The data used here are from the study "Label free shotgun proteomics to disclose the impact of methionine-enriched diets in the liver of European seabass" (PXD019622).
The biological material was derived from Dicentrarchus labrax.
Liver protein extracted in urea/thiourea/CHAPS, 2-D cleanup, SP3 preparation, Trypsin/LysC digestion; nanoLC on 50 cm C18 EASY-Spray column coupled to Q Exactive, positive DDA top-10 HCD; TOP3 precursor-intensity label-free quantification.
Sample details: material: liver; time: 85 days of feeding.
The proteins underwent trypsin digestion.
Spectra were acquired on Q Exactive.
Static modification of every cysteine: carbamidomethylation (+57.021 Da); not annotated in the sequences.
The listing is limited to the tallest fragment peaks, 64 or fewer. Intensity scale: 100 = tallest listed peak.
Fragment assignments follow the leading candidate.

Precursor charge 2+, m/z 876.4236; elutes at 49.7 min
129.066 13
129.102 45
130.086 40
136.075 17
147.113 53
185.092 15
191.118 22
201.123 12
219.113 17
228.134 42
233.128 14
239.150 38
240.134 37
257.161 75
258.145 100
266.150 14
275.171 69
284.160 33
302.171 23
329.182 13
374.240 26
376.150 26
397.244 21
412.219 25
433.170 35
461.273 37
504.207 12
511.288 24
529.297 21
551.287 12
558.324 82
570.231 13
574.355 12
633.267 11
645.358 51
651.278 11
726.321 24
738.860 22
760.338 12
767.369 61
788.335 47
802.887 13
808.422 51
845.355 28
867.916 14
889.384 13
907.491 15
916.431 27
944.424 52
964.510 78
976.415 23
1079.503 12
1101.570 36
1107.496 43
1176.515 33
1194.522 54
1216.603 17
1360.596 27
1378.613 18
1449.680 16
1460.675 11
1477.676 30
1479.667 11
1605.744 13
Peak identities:
129.066,int AG
129.102,y1-H2O
130.086,y1-NH3
136.075,immonium Y
147.113,y1
185.092,int SP
191.118,a2
219.113,b2
228.134,int VQ
257.161,y2-H2O
258.145,y2-NH3
266.150,int PSV-H2O
275.171,y2
284.160,int PSV
374.240,y3
376.150,int PYD
412.219,int PSVQ
433.170,int GPYD
461.273,y4
551.287,y10++
558.324,y5
570.231,int PYDHG
633.267,b6-H2O
645.358,y6
651.278,b6
738.860,y13++
760.338,a7
767.369,y14++
788.335,b7
802.887,y15++
808.422,y7
845.355,b8
867.916,prec-NH3++
907.491,y8
916.431,a9
944.424,b9
964.510,y9
1101.570,y10
1107.496,b10
1176.515,b11-H2O
1194.522,b11
1216.603,y11
1360.596,b13-H2O
1378.613,b13
1449.680,a14
1477.676,b14
1605.744,b15
Interpretation: FAGPYDHGVYSPSVQK
Confidence: confident
PTMs: none
Formula: C81H114N20O24
Calculated monoisotopic mass: 1750.8315 Da
Source protein: Uricase (uox, A0A8C4IAE6)
Protein positions: 217-232
Order not fixed by the main ion series: P4-Y5